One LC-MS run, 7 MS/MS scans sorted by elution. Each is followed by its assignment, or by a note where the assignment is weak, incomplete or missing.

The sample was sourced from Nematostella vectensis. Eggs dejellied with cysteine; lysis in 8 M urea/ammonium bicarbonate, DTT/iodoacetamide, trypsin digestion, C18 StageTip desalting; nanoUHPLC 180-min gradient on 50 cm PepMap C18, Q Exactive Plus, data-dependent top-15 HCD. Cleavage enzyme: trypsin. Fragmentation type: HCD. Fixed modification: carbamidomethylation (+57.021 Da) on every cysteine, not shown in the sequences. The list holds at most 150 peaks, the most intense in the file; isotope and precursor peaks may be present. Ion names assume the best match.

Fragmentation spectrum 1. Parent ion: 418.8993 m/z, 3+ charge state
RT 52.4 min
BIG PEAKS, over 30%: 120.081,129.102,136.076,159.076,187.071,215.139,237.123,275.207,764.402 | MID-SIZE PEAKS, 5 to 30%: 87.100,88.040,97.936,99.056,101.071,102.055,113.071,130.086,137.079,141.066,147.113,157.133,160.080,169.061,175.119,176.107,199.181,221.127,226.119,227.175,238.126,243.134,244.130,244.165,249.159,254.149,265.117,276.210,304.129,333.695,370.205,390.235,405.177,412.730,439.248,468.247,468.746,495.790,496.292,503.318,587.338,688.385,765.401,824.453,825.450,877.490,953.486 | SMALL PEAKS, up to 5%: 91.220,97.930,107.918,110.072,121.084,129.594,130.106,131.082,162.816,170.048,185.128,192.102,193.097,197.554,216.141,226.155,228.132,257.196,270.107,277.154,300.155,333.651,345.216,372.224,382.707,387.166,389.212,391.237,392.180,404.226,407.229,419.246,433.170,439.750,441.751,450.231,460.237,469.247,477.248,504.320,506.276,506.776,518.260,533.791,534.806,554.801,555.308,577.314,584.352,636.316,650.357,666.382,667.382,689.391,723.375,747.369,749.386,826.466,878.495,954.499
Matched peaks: no ion series assigned
Matches: no confident match

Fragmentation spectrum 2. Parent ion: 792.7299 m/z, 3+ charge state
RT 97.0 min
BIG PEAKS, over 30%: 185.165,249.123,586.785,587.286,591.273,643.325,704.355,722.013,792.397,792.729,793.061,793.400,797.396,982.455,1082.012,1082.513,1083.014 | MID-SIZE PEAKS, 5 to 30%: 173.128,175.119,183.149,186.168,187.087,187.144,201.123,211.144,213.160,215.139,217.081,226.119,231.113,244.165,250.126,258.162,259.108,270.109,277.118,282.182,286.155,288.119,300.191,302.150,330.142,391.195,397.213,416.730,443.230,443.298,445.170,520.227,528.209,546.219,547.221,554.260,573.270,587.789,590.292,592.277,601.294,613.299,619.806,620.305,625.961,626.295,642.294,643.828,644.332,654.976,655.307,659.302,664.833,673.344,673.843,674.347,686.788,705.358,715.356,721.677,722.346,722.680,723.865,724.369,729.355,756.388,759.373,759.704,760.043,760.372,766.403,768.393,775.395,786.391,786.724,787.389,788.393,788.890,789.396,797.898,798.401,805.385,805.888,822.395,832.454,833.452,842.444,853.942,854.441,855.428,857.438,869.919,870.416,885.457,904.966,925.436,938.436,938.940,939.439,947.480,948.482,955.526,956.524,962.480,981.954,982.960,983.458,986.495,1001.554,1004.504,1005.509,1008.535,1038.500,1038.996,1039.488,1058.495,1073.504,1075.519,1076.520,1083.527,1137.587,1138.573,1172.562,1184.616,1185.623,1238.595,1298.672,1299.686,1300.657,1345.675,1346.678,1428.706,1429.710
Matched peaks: no ion series assigned
Matches: not identified

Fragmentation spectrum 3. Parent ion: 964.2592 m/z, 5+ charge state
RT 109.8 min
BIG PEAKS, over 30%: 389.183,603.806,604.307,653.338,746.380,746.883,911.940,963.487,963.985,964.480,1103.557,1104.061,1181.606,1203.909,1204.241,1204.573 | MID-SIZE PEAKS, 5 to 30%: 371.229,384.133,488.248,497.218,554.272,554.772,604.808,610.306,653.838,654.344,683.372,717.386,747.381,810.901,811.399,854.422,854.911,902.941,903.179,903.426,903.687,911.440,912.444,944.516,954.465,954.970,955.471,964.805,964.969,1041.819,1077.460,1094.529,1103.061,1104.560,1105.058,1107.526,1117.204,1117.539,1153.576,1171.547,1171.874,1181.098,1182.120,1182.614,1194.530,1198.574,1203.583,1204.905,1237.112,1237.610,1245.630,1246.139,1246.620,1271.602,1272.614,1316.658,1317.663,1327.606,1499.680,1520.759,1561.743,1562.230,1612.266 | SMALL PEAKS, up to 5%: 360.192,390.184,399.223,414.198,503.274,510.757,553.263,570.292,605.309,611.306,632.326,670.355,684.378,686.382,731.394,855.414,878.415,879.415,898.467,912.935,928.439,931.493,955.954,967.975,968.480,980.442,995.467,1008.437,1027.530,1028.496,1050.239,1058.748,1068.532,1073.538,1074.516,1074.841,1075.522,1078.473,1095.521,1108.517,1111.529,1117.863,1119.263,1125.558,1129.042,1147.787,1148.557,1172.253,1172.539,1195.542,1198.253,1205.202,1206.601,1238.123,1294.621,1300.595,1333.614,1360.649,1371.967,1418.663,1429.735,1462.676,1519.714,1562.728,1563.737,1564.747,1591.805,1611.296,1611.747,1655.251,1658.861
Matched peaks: no ion series assigned
Matches: unassigned

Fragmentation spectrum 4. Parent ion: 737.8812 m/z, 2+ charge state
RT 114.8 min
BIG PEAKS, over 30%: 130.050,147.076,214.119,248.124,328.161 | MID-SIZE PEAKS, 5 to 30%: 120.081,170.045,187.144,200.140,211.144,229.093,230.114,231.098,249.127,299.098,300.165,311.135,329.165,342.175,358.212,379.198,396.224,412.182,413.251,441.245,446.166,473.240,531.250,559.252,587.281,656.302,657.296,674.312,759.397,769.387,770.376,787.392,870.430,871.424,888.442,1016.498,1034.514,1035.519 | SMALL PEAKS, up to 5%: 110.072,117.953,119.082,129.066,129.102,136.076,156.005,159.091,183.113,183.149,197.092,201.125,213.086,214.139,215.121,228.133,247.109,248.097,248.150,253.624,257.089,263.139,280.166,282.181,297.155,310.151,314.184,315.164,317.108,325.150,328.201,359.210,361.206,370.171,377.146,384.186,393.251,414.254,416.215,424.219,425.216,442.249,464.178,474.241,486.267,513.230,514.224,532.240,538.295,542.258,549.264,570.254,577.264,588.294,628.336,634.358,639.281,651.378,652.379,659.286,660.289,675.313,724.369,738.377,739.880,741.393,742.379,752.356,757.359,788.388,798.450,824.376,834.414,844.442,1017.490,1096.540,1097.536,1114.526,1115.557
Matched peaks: no ion series assigned
Matches: unassigned

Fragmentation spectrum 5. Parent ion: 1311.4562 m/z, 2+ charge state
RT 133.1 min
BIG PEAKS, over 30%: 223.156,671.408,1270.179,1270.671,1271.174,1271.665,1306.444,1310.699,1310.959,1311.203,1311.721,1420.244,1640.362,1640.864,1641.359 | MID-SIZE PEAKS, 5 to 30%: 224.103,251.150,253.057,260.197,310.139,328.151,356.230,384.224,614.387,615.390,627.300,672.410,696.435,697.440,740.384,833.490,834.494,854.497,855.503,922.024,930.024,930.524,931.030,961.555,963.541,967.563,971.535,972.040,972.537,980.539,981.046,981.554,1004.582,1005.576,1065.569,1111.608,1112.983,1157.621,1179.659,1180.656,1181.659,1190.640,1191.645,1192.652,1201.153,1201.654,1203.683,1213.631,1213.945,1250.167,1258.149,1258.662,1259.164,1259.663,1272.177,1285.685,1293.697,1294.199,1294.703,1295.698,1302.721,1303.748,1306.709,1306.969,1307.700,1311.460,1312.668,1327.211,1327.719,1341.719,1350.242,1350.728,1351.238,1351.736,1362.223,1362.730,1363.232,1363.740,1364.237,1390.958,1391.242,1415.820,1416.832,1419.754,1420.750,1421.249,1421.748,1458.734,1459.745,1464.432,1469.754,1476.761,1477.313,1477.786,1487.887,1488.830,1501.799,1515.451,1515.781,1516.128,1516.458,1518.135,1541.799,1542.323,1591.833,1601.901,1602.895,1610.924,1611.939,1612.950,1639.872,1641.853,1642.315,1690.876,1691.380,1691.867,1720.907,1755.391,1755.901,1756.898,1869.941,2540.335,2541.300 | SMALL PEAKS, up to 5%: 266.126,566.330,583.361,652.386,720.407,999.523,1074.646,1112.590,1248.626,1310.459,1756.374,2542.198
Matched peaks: no ion series assigned
Matches: unknown

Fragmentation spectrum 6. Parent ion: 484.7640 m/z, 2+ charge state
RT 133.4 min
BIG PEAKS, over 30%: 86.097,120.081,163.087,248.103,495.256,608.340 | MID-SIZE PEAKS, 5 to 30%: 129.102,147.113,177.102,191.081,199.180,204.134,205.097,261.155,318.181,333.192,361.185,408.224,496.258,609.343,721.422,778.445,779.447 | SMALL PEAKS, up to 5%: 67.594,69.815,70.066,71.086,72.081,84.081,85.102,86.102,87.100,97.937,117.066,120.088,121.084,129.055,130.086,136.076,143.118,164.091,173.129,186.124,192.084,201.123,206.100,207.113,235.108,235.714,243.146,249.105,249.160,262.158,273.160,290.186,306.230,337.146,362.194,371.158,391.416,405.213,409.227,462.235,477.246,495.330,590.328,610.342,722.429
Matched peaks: no ion series assigned
Matches: unassigned

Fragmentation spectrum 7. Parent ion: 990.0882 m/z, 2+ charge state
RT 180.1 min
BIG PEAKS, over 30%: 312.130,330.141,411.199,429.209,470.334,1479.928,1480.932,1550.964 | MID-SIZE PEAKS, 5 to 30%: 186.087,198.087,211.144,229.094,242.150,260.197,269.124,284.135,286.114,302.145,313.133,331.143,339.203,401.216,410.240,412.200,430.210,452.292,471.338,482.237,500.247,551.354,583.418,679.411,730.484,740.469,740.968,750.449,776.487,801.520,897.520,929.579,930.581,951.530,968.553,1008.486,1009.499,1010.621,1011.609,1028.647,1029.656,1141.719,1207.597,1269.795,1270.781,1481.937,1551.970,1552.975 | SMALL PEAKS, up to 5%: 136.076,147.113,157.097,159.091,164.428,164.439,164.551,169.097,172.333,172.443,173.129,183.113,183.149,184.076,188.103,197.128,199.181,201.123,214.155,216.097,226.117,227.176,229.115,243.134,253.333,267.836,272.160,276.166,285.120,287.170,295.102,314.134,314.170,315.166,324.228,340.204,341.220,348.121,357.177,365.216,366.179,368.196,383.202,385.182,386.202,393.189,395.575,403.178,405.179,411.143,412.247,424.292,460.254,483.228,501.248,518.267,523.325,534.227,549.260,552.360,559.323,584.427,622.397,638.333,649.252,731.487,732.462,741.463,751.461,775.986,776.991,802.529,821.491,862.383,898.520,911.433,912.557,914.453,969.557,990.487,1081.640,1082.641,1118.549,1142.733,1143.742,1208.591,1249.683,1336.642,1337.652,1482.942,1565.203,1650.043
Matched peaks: no ion series assigned
Matches: none found